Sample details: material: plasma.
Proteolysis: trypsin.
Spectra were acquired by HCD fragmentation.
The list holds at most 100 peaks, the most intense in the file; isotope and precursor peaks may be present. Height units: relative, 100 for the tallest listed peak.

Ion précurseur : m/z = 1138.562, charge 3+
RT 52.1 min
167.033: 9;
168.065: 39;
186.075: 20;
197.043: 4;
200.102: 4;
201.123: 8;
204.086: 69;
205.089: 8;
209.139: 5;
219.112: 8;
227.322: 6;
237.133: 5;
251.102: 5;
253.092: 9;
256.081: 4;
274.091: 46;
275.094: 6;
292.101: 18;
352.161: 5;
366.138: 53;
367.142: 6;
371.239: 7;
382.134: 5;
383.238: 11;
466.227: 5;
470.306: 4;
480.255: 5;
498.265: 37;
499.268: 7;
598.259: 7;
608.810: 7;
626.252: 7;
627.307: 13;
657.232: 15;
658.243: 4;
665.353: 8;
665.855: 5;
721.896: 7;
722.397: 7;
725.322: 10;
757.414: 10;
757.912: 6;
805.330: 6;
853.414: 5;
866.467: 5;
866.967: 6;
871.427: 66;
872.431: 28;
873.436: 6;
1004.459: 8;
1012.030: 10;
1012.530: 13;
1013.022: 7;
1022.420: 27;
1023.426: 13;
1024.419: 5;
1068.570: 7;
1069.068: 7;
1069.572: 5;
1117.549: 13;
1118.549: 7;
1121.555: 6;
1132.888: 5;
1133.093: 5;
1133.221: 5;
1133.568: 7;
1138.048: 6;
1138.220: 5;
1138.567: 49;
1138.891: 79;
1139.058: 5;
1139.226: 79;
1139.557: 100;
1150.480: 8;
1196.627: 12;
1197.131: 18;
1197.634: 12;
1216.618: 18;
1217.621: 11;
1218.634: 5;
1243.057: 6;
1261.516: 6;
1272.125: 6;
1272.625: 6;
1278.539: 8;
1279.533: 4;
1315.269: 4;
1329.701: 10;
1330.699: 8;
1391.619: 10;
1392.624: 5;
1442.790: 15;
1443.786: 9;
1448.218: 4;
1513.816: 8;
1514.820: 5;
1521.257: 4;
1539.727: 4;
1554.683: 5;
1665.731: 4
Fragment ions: y7 871.427, y4 498.265, y7 M+1 872.431, y8 1022.420, b11 1216.618, b21²⁺ M+1 1197.131, b13 1442.790, b18²⁺ M+1 1012.530, y5 627.307, y8 M+1 1023.426, b10 1117.549, b21²⁺ 1196.627, b21²⁺ M+2 1197.634, y3 383.238, b11 M+1 1217.621, b12 1329.701, y11 1391.619, b18²⁺ 1012.030, b14²⁺ 757.414, int(PFEDHV) 725.322, int(DH) 253.092, b13 M+1 1443.786, b14 1513.816, a2 201.123, b12²⁺ 665.353, b12 M+1 1330.699, int(AF) 219.112, y9 1150.480, y10 1278.539, b9 1004.459, b13²⁺ M+1 722.397, b10 M+1 1118.549, int(PFEDH) 626.252, b19²⁺ M+1 1069.068, y4 M+1 499.268, b13²⁺ 721.896, b11²⁺ 608.810, b19²⁺ 1068.570, b16²⁺ M+1 866.967, b7 805.330, b22²⁺ M+1 1272.625, y10-NH3 1261.516, b14²⁺ M+1 757.912, y7 M+2 873.436, b22²⁺ 1272.125, y11 M+1 1392.624, precursor-NH3³⁺ 1132.888, b14 M+1 1514.820, b12²⁺ M+1 665.855, b16²⁺ 866.467, int(EDH) 382.134, b19²⁺ M+2 1069.572, precursor-NH3³⁺ M+1 1133.221, y4-H2O 480.255, int(DHV) 352.161, b11 M+2 1218.634, int(HV) 237.133, y12 1554.683, y7-H2O 853.414, int(HV-CO) 209.139, y10 M+1 1279.533, int(AQ) 200.102
Putative peptide: DLGEENFKALVLIAFAQYLQQC[Trioxidation]PFEDHVK (confidence 0.90)
Modifications: trioxidation on C22; Elemental formula: C155H233N37O48S; Theoretical neutral mass: 3412.6649 Da; Intensity explained: 46%; Backbone bonds with an ion: 17 of 28; Neutral mass: 3412.664 Da; Order not shown by the fragments: D1-F7, K8-A9, F15-A16, P23-F24, H27-K29